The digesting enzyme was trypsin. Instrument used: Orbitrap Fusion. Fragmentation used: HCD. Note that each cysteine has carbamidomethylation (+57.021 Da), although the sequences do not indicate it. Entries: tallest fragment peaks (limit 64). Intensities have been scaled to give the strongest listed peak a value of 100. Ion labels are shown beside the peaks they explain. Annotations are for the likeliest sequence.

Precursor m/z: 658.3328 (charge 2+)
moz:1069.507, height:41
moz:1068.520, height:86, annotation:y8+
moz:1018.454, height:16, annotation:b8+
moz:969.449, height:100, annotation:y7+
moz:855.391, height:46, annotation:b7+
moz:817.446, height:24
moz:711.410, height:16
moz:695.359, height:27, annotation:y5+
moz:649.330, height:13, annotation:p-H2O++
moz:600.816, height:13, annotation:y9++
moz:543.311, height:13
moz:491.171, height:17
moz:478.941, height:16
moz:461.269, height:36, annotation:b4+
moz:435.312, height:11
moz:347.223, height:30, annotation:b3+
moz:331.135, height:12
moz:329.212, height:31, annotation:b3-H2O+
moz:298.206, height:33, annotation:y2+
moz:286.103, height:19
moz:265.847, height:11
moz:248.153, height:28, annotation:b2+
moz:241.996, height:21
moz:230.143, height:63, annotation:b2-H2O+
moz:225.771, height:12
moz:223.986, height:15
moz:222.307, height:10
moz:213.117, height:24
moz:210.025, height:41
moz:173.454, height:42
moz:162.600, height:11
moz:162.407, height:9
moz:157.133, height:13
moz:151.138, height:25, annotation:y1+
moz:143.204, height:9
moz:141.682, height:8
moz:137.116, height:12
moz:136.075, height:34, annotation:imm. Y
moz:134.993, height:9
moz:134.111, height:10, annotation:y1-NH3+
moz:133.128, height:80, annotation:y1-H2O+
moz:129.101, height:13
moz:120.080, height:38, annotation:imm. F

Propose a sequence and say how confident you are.
DK[+4.0251]VNCSFYFK[+4.0251]
ID confidence: 0.99

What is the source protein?
Splicing factor U2AF 35 kDa subunit (U2AF1, Q01081), residues 14 to 23 (other genes whose proteins hold it: 1).

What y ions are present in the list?
y1, y2, y5, y7, y8 and y9.

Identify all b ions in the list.
b2, b3, b4, b7 and b8.